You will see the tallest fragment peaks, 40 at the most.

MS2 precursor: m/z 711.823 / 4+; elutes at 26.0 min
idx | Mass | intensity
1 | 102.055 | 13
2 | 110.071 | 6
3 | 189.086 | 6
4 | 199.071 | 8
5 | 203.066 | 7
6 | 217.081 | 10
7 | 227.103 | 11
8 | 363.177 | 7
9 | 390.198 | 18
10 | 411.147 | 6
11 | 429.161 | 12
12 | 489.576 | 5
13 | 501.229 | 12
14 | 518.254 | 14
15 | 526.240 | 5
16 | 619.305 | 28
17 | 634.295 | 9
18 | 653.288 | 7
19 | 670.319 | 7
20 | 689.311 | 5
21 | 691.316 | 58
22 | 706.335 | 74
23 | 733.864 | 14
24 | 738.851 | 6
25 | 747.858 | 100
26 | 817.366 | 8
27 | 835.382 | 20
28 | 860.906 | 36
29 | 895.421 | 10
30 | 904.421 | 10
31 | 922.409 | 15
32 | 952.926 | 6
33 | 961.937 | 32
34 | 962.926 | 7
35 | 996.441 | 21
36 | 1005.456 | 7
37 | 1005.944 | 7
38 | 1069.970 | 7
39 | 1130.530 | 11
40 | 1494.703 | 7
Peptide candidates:
1. APGHYEFTQVHNLPESDSESTQNEK [99%]
Elemental formula: C121H178N34O46
Theoretical neutral mass: 2843.2634 Da
Share of listed intensity explained: 94%
Fragment assignments: 390.198 y3, 518.254 y4, 619.305 y5, 706.335 y6, 835.382 y7, 922.409 y8, 363.177 b4, 526.240 b5, 1130.530 b10, 634.295 b11++, 691.316 b12++, 1494.703 b13, 747.858 b13++, 860.906 b15++, 904.421 b16++, 961.937 b17++, 1005.456 b18++, 1069.970 b19++, 501.229 y4-NH3, 689.311 y6-NH3, 817.366 y7-H2O, 962.926 y17-NH3++, 738.851 b13-H2O++, 895.421 b16-H2O++, 952.926 b17-H2O++, 996.441 b18-H2O++, 189.086 int(ST), 199.071 int(ES-H2O), 203.066 int(SD), 217.081 int(ES), 227.103 int(PE), 429.161 int(PESD), 102.055 imm(E), 110.071 imm(H), 1005.944 b18++ 13C

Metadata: Sample conditions: run type: standard; material: synthetic tryptic peptide pool. Peptides were fragmented with HCD and the spectra were recorded on Orbitrap Fusion ETD. Sample: chemically synthesised peptides.